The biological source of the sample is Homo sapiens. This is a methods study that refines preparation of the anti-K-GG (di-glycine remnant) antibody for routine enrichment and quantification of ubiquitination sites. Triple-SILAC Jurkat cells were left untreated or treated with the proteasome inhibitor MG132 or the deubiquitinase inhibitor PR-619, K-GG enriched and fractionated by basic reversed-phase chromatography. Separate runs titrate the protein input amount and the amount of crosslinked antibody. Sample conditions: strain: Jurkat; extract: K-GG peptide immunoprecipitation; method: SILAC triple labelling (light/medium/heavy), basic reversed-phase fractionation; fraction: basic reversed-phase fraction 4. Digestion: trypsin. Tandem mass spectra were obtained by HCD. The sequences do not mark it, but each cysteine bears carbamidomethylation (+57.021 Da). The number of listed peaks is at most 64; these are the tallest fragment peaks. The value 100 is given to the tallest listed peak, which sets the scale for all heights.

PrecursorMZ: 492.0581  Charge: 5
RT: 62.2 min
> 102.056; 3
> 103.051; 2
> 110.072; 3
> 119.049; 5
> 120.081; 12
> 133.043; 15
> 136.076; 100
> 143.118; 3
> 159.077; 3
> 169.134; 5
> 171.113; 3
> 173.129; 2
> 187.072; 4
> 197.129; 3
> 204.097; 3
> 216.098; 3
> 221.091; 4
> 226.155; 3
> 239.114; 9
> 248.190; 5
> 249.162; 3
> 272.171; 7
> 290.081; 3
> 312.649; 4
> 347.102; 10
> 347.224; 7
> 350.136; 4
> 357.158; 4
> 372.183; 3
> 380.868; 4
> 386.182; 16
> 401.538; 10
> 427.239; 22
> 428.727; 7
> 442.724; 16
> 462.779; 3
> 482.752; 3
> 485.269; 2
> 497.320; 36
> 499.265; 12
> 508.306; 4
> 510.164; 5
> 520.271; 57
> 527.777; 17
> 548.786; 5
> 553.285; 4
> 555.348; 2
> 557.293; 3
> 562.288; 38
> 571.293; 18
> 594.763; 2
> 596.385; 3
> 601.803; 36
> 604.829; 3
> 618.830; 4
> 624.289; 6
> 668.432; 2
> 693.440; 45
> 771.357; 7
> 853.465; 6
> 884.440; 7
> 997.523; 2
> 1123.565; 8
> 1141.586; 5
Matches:
#1 THTFHFLLGSIYGECPVPKPR (confidence 0.99)
Chemical formula: C114H170N30O29S; Mass error: +2.9 ppm; Matched intensity: 90%; Cleavages seen: 14 of 20; Source protein: Non-structural maintenance of chromosomes element 4 homolog A (NSMCE4A, Q9NXX6)
Labelled peaks:
* 102.056 = Imm-E
* 110.072 = Imm-H
* 120.081 = Imm-F
* 133.043 = Imm-C(cam)
* 136.076 = Imm-Y
* 143.118 = int(LG-CO)
* 159.077 = int(GE-CO)
* 169.134 = int(PV-CO)
* 171.113 = int(LG)
* 187.072 = int(GE)
* 197.129 = int(PV)
* 221.091 = int(YG)
* 226.155 = int(PK)
* 239.114 = b2
* 249.162 = y4++
* 272.171 = y2
* 290.081 = int(EC)
* 312.649 = b5++
* 347.102 = int(GEC)
* 347.224 = y6++
* 350.136 = int(YGE)
* 357.158 = int(CPV)
* 386.182 = b6++
* 401.538 = y10+++
* 427.239 = y7++
* 442.724 = b7++
* 482.752 = y8-H2O++
* 497.320 = y4
* 499.265 = b8++
* 510.164 = int(YGEC)
* 520.271 = y9++
* 527.777 = b9++
* 562.288 = b10-H2O++
* 571.293 = b10++
* 596.385 = y5
* 601.803 = y10++
* 618.830 = b11-H2O++
* 624.289 = b5
* 693.440 = y6
* 771.357 = b6
* 853.465 = y7
* 884.440 = b7
* 997.523 = b8
* 1123.565 = b10-H2O
* 1141.586 = b10